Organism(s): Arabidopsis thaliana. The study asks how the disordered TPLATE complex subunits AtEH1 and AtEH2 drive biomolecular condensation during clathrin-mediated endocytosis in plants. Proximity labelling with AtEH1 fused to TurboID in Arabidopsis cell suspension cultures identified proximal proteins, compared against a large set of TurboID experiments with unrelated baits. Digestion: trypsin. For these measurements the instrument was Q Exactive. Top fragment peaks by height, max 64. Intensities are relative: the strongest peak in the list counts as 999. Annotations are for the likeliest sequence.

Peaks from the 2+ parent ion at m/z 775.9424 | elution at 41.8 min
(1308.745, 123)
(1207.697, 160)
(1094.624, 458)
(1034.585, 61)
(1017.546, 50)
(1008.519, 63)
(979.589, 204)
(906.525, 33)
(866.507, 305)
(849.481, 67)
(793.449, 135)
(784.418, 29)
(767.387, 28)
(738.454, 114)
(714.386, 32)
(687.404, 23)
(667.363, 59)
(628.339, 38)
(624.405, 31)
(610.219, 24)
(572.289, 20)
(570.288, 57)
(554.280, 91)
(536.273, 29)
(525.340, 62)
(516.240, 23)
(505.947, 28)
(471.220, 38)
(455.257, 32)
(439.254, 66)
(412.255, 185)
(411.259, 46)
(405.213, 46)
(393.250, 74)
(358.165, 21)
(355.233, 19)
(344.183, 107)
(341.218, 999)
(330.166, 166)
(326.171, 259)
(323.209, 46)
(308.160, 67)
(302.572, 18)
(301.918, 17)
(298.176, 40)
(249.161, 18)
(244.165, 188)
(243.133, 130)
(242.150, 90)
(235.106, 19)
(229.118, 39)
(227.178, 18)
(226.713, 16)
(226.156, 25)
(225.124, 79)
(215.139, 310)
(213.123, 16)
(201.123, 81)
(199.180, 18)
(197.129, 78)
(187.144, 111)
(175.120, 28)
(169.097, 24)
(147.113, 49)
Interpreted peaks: 147.113: y1 +K | 244.165: y2 +P | 341.218: y3 +P | 412.255: y4 +A | 525.340: y5 +I | 624.405: y6 +V | 738.454: y7 +N | 866.507: y8 +Q | 979.589: y9 +I | 1094.624: y10 +D | 1207.697: y11 +L | 1308.745: y12 +T | 243.133: b2 +EL | 344.183: b3 +T | 572.289: b5 +LD | 226.156: y2-18 | 323.209: y3-18 | 849.481: y8-17 | 225.124: b2-18 | 326.171: b3-18 | 439.254: b4-18 | 554.280: b5-18 | 667.363: b6-18 | 1008.519: b9-18 | 215.139: a2 | 169.097: int(AP) | 201.123: int(LD-28) | 229.118: int(LD) | 242.150: int(IQ) | 330.166: int(TLD) | 455.257: int(IQNV) | 471.220: int(DIQN)
Peptide: ELTLDIQNVIAPPK [0.99]
Mods: none | Formula: C70H119N17O22 | Share of listed intensity explained: 79% | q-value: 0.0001 | Observed mass: 1549.870 Da | Residues the ladder does not order: E1-L2